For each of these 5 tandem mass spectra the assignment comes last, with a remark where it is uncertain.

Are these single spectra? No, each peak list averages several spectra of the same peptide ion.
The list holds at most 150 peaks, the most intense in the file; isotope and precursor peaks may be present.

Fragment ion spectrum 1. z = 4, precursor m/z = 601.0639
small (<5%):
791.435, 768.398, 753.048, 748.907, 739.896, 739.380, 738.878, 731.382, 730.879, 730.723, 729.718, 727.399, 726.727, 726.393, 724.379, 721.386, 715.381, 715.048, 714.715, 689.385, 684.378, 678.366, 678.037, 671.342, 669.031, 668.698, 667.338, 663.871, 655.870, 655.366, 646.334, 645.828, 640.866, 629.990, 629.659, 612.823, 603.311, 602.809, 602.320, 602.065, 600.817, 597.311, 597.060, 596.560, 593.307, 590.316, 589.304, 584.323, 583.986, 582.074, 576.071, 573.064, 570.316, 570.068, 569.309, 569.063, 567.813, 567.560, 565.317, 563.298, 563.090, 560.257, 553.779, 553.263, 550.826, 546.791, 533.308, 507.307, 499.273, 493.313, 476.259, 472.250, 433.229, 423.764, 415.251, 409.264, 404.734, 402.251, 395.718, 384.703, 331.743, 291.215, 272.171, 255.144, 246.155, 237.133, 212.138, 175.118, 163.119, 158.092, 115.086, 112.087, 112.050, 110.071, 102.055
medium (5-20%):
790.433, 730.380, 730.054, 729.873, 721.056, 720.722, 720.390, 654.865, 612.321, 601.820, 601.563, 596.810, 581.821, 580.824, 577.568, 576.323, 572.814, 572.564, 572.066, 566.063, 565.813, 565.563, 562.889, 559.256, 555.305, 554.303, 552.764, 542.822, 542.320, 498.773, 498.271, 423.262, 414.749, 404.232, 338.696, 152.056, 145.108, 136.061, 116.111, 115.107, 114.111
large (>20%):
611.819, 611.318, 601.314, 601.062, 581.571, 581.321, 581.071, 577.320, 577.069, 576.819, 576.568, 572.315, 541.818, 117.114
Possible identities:
#1 [+144.1021]-K[+144.1021]GSGARPAS[+79.9663]PESTPRPGQPR: 90%
Formula: C92[13C]6H166N33[15N]2O33P
Species: Mus musculus
Peak identities:
y1 +R	175.118
y2 +P	272.171
y5 +PGQ	554.303
y7^2+ +PR	404.232
y9^2+ +ST	498.271
y11^2+ +PE	611.318
b6^2+	423.262
b8^2+ +PA	507.307
y1-NH3	158.092
y2-NH3	255.144
y7-NH3	790.433
y7-NH3^2+	395.718
y11-NH3^2+	602.809
y12-H3PO4^2+	645.828
y14-H3PO4^2+	729.873
b6-NH3^2+	414.749
b9-H3PO4^2+	541.818
b11-H3PO4^2+	654.865
b13-H3PO4^2+	748.907
prec-H3PO4^4+	576.568
prec-H2O^4+	596.560
prec-NH3^4+	596.810
prec^4+	601.062
E immonium	102.055
R-NH3 immonium	112.087
tag ion	145.108
reporter	114.111
reporter	115.107
reporter	116.111
reporter	117.114
y7^2+ 13C	404.734
b6-NH3^2+ 13C	415.251
b6^2+ 13C	423.764
y9^2+ 13C	498.773
y9^2+ 13C2	499.273
b9-H3PO4^2+ 13C	542.320
b9-H3PO4^2+ 13C2	542.822
y5 13C	555.305
prec-H3PO4^4+ 13C	576.819
prec-H3PO4^4+ 13C2	577.069
prec-H3PO4^4+ 13C3	577.320
prec-NH3^4+ 13C	597.060
prec-NH3^4+ 13C2	597.311
prec^4+ 13C	601.314
prec^4+ 13C2	601.563
prec^4+ 13C3	601.820
y11-NH3^2+ 13C	603.311
y11^2+ 13C	611.819
y11^2+ 13C2	612.321
y11^2+ 13C3	612.823
y12-H3PO4^2+ 13C	646.334
b11-H3PO4^2+ 13C	655.366
b11-H3PO4^2+ 13C2	655.870
y14-H3PO4^2+ 13C	730.380
y14-H3PO4^2+ 13C2	730.879
y14-H3PO4^2+ 13C3	731.382
y7-NH3 13C	791.435

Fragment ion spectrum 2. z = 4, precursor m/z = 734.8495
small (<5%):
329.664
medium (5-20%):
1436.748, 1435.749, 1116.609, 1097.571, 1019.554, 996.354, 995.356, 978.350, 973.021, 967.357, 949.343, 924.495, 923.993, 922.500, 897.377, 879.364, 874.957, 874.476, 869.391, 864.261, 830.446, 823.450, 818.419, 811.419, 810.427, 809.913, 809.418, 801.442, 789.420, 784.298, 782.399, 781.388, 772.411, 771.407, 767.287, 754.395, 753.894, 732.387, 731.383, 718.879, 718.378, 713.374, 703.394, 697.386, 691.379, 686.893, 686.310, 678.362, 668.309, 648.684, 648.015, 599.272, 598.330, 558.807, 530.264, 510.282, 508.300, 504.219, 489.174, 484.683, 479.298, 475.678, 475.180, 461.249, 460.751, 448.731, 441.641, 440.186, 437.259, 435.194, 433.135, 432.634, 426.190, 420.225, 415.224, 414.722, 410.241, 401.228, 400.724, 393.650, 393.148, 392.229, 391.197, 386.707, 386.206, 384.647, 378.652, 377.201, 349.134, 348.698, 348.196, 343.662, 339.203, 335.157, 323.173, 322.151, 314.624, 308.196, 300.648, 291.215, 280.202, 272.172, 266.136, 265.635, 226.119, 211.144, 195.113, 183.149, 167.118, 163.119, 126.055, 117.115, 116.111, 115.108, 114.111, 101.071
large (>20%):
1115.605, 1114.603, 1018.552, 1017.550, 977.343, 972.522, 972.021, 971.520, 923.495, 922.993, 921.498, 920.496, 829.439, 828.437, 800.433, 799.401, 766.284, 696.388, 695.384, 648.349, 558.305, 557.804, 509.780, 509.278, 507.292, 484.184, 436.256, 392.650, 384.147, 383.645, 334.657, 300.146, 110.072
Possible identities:
#1 [+144.1021]-RC[+57.0215]S[+79.9663]S[+79.9663]SLPPIQAPSHPPPQPPTQPR: 95%
Formula: C118[13C]3H196N37[15N]O41P2S
Species: Mus musculus
Peak identities:
y2 +PR	272.172
y5 +PTQ	598.330
y6 +P	695.384
y6^2+	348.196
y7 +Q	823.450
y8 +P	920.496
y8^2+	460.751
y9 +P	1017.550
y9^2+	509.278
y10 +P	1114.603
y10^2+	557.804
y13 +PSH	1435.749
y13^2+	718.378
y14^2+ +A	753.894
y17^2+ +PIQ	922.993
y18^2+ +P	971.520
y18^3+	648.015
b3^2+ +[+144.1021]-RC[+57.0215]S[+79.9663]	314.624
b5^2+ +S[+79.9663]S	441.641
b6 +L	995.356
y6-NH3	678.362
y10-NH3	1097.571
y15-NH3^2+	809.418
b3-H3PO4	530.264
b3-H3PO4^2+	265.635
b4-H3PO4^2+	349.134
b5-H3PO4	784.298
b5-H2O	864.261
b5-H3PO4^2+	392.650
b5-H2O^2+	432.634
b6-H3PO4	897.377
b6-H2O	977.343
b6-H2O^2+	489.174
a6	967.357
PP-CO internal	167.118
LP-CO internal	183.149
PP internal	195.113
LP internal	211.144
PQ internal	226.119
LPP internal	308.196
PSH internal	322.151
PPQ internal	323.173
PIQ internal	339.203
PIQA internal	410.241
PPPQ internal	420.225
PPIQ internal	436.256
PPIQA internal	507.292
Q immonium	101.071
H immonium	110.072
reporter	114.111
reporter	115.108
reporter	116.111
reporter	117.115
b3-H3PO4^2+ 13C	266.136
y6^2+ 13C	348.698
b5-H3PO4^2+ 13C	393.148
b5-H3PO4^2+ 13C2	393.650
b5-H2O^2+ 13C	433.135
PPIQ internal 13C	437.259
y8^2+ 13C	461.249
PPIQA internal 13C	508.300
y9^2+ 13C	509.780
y9^2+ 13C2	510.282
y10^2+ 13C	558.305
y10^2+ 13C2	558.807
y18^3+ 13C	648.349
y18^3+ 13C2	648.684
y6 13C	696.388
y6 13C2	697.386
y13^2+ 13C	718.879
y14^2+ 13C	754.395
y15-NH3^2+ 13C	809.913
y15-NH3^2+ 13C2	810.427
y8 13C	921.498
y8 13C2	922.500
y17^2+ 13C	923.495
y17^2+ 13C2	923.993
y17^2+ 13C3	924.495
y18^2+ 13C	972.021
y18^2+ 13C2	972.522
y18^2+ 13C3	973.021
b6-H2O 13C	978.350
b6 13C	996.354
y9 13C	1018.552
y9 13C2	1019.554
y10 13C	1115.605
y10 13C2	1116.609
y13 13C	1436.748

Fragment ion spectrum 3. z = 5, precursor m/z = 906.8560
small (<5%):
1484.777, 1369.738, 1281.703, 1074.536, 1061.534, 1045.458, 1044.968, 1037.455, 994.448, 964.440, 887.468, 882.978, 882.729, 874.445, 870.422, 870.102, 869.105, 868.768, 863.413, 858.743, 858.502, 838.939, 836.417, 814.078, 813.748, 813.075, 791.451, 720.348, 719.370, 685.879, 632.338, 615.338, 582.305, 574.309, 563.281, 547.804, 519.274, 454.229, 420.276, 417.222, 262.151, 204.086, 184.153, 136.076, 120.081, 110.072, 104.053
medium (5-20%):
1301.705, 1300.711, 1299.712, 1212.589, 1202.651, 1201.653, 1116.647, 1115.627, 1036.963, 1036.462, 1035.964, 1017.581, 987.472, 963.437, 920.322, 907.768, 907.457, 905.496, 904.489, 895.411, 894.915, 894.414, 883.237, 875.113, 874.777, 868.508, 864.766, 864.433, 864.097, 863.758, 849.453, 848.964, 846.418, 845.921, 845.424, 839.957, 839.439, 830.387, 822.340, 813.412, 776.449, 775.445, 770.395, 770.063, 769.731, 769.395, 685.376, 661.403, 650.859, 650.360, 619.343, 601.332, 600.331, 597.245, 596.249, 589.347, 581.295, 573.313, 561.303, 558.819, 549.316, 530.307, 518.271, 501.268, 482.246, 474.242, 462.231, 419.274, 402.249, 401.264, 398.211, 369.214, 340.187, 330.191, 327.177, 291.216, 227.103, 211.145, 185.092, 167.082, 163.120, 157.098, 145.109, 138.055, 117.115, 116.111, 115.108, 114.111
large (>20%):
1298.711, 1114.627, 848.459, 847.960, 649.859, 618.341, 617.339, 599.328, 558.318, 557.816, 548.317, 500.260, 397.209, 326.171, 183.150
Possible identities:
#1 [+144.1021]-GQSTVPPC[+57.0215]TAS[+79.9663]PEPVK[+144.1021]AAEQMSTLPIDAPSPLENLEQK[+144.1021]: 55%
#2 [+144.1021]-GQSTVPPC[+57.0215]T[+79.9663]ASPEPVK[+144.1021]AAEQMSTLPIDAPSPLENLEQK[+144.1021]: 25%
#3 [+144.1021]-GQSTVPPC[+57.0215]TASPEPVK[+144.1021]AAEQMS[+79.9663]TLPIDAPSPLENLEQK[+144.1021]: 10%
Species: Mus musculus
Peak identities (best match):
y1 +K[+144.1021]	291.216
y2 +Q	419.274
y3 +E	548.317
y4 +L	661.403
y5 +N	775.445
y6 +E	904.489
y7 +L	1017.581
y8 +P	1114.627
y8^2+	557.816
y9 +S	1201.653
y10 +P	1298.711
y10^2+	649.859
y11 +A	1369.738
y11^2+	685.376
y12 +D	1484.777
y14^2+ +PI	847.960
b2 +[+144.1021]-GQ	330.191
b3 +S	417.222
b4 +T	518.271
b5 +V	617.339
y2-H2O	401.264
y2-NH3	402.249
y3-H2O	530.307
y6-NH3	887.468
y14-NH3^2+	839.439
b4-H2O	500.260
b5-H2O	599.328
b11-H3PO4	1212.589
a5	589.347
PS-CO internal	157.098
PS-H2O internal	167.082
LP-CO internal	183.150
PS internal	185.092
LP internal	211.145
PE internal	227.103
EPV internal	326.171
PLE internal	340.187
PIDA internal	397.209
PLEN internal	454.229
PIDAPS internal	581.295
M immonium	104.053
tag ion	145.109
reporter	114.111
reporter	115.108
reporter	116.111
reporter	117.115
LP-CO internal 13C	184.153
EPV internal 13C	327.177
PIDA internal 13C	398.211
y2 13C	420.276
b4-H2O 13C	501.268
b4 13C	519.274
y3 13C	549.316
y8^2+ 13C	558.318
y8^2+ 13C2	558.819
PIDAPS internal 13C	582.305
b5-H2O 13C	600.331
b5-H2O 13C2	601.332
b5 13C	618.341
b5 13C2	619.343
y10^2+ 13C	650.360
y10^2+ 13C2	650.859
y11^2+ 13C	685.879
y5 13C	776.449
y14^2+ 13C	848.459
y14^2+ 13C2	848.964
y14^2+ 13C3	849.453
y6 13C	905.496
y8 13C	1115.627
y8 13C2	1116.647
y9 13C	1202.651
y10 13C	1299.712
y10 13C2	1300.711
y10 13C3	1301.705

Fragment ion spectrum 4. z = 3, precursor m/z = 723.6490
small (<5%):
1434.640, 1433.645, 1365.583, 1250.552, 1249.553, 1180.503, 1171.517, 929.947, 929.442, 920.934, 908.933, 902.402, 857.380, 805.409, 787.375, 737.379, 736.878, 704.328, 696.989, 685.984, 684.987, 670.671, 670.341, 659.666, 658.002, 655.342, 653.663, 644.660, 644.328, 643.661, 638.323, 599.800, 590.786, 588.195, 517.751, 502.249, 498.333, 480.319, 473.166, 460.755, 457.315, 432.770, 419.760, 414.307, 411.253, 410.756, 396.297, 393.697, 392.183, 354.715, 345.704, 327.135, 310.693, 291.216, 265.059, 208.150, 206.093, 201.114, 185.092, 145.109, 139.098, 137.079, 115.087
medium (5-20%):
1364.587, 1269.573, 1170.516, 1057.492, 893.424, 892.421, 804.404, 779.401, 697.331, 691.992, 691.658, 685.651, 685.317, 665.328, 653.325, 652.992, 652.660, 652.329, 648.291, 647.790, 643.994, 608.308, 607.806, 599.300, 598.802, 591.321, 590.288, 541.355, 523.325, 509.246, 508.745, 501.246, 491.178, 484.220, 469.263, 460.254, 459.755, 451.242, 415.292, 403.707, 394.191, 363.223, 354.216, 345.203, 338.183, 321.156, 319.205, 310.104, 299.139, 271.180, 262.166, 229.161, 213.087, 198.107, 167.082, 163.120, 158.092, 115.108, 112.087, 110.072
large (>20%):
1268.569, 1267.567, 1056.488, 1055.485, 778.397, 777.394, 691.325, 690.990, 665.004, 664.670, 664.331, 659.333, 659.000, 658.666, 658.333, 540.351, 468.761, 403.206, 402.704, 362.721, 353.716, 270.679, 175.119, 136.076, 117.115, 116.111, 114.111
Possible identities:
#1 [+144.1021]-RRT[+79.9663]PS[+79.9663]PDYDLYYYR: 99%
Formula: C89[13C]3H135N24[15N]O32P2
Species: Mus musculus
Peak identities:
y1 +R	175.119
y2 +Y	338.183
y3 +Y	501.246
y5 +LY	777.394
y6 +D	892.421
y7 +Y	1055.485
y8 +D	1170.516
y9 +P	1267.567
b2 +[+144.1021]-RR	457.315
b2^2+	229.161
b3 +T[+79.9663]	638.323
y1-NH3	158.092
y2-NH3	321.156
y3-NH3	484.220
y9-H2O	1249.553
y9-NH3	1250.552
y11-H3PO4	1433.645
b3-H3PO4	540.351
b3-H3PO4^2+	270.679
b4-H3PO4^2+	319.205
b5-H3PO4	804.404
b5-H3PO4^2+	402.704
b7-H3PO4^2+	508.745
b9-H3PO4^2+	647.790
b10-H3PO4^2+	704.328
prec-H3PO4^3+	690.990
PD-CO internal	185.092
PD internal	213.087
PS[+79.9663] internal	265.059
YY-CO internal	299.139
YY internal	327.135
YDL internal	392.183
PDYD internal	491.178
R-NH3 immonium	112.087
Y immonium	136.076
tag ion	145.109
reporter	114.111
reporter	115.108
reporter	116.111
reporter	117.115
Y immonium 13C	137.079
b3-H3PO4^2+ 13C	271.180
b5-H3PO4^2+ 13C	403.206
b5-H3PO4^2+ 13C2	403.707
y3 13C	502.249
b7-H3PO4^2+ 13C	509.246
b3-H3PO4 13C	541.355
b9-H3PO4^2+ 13C	648.291
prec-H3PO4^3+ 13C	691.325
prec-H3PO4^3+ 13C2	691.658
prec-H3PO4^3+ 13C3	691.992
y5 13C	778.397
y5 13C2	779.401
b5-H3PO4 13C	805.409
y6 13C	893.424
y7 13C	1056.488
y7 13C2	1057.492
y8 13C	1171.517
y9 13C	1268.569
y9 13C2	1269.573
y11-H3PO4 13C	1434.640

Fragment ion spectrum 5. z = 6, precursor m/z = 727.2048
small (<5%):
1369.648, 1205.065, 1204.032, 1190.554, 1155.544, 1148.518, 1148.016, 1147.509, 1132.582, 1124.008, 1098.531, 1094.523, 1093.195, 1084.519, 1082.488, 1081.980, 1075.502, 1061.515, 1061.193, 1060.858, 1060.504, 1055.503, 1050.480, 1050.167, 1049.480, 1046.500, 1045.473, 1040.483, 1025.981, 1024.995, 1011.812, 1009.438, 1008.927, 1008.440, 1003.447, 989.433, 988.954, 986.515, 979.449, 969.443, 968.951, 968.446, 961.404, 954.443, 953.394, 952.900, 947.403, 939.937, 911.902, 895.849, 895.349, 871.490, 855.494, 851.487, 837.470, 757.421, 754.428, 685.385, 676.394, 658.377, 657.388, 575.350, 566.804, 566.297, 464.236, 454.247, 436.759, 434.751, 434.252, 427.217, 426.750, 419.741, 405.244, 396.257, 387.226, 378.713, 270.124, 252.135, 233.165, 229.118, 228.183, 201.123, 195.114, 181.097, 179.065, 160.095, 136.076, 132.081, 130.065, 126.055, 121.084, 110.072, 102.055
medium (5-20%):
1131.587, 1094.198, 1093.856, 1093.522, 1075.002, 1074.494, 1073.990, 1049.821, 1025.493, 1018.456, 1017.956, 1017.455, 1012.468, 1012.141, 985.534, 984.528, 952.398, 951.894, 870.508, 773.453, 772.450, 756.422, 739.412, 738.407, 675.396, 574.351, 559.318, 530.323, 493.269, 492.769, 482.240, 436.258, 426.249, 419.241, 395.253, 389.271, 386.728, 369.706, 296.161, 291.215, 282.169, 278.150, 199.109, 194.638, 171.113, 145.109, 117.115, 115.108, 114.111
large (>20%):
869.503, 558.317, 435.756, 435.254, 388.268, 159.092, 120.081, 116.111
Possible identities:
#1 [+144.1021]-HIYPTVEFLGPC[+57.0215]EQEERRNS[+79.9663]APESILLVPPTWPK[+144.1021]: 75%
#2 [+144.1021]-HIYPTVEFLGPC[+57.0215]EQEERRNSAPES[+79.9663]ILLVPPTWPK[+144.1021]: 15%
Species: Mus musculus
Peak identities (best match):
y1 +K[+144.1021]	291.215
y2 +P	388.268
y2^2+	194.638
y3 +W	574.351
y4 +T	675.396
y5 +P	772.450
y5^2+	386.728
y6 +P	869.503
y6^2+	435.254
b1 +[+144.1021]-H	282.169
b2 +I	395.253
b3 +Y	558.317
b5 +PT	756.422
b5^2+	378.713
b6 +V	855.494
b7 +E	984.528
b7^2+	492.769
b8 +F	1131.587
b8^2+	566.297
b25^3+	1055.503
b26^3+ +L	1093.195
y4-H2O	657.388
y4-NH3	658.377
y6-H2O	851.487
y6-H2O^2+	426.249
b5-H2O	738.407
b5-H2O^2+	369.706
b6-H2O	837.470
b6-H2O^2+	419.241
a3	530.323
LG internal	171.113
PT-H2O internal	181.097
PP internal	195.114
PT internal	199.109
TV internal	201.123
VE internal	229.118
PPT-H2O internal	278.150
PPT internal	296.161
PTVE internal	427.217
PPTW internal	482.240
E immonium	102.055
H immonium	110.072
F immonium	120.081
Y immonium	136.076
W immonium	159.092
tag ion	145.109
reporter	114.111
reporter	115.108
reporter	116.111
reporter	117.115
F immonium 13C	121.084
W immonium 13C	160.095
y5^2+ 13C	387.226
y2 13C	389.271
b2 13C	396.257
b6-H2O^2+ 13C	419.741
y6-H2O^2+ 13C	426.750
y6^2+ 13C	435.756
y6^2+ 13C2	436.258
y6^2+ 13C3	436.759
b7^2+ 13C	493.269
b3 13C	559.318
b8^2+ 13C	566.804
y3 13C	575.350
y4 13C	676.394
b5-H2O 13C	739.412
b5 13C	757.421
y5 13C	773.453
y6 13C	870.508
b7 13C	985.534
b26^3+ 13C	1093.522
b26^3+ 13C2	1093.856
b26^3+ 13C3	1094.198
b8 13C	1132.582

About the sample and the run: The sample comes from Mus musculus. Acquired with HCD fragmentation.